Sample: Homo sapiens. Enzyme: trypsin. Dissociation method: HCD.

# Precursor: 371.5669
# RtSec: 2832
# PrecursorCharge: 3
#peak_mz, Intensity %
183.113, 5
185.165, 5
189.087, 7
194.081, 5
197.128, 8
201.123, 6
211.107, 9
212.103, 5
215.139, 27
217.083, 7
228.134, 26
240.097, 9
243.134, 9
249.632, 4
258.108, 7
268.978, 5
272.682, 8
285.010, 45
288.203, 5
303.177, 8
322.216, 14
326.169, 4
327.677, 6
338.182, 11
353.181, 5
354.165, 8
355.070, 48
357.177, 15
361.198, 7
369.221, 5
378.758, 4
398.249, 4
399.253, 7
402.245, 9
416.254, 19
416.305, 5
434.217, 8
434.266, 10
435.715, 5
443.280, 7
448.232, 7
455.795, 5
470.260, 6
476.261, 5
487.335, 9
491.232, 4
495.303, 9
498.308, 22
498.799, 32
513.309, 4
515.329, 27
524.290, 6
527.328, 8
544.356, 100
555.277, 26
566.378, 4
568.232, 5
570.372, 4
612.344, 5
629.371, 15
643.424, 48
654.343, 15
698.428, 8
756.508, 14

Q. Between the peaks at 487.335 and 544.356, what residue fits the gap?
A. Taking the difference yields 57.021, in agreement with glycine (G), residue mass 57.021.

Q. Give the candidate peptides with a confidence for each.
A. VQEIVGALRK (very high)

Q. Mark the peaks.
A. y4+ = 487.34; y5+ = 544.36; y5++ = 272.68; y6+ = 643.42; y6++ = 322.22; y7+ = 756.51; y7++ = 378.76; y8++ = 443.28; b2+ = 228.13; b3+ = 357.18; b4+ = 470.26; y5-NH3+ = 527.33; y9-H2O++ = 498.31; y9-NH3++ = 498.80; b2-NH3+ = 211.11; internal EI-CO = 215.14; internal QE-H2O = 240.10; internal EI = 243.13; internal QE = 258.11; internal GALR = 398.25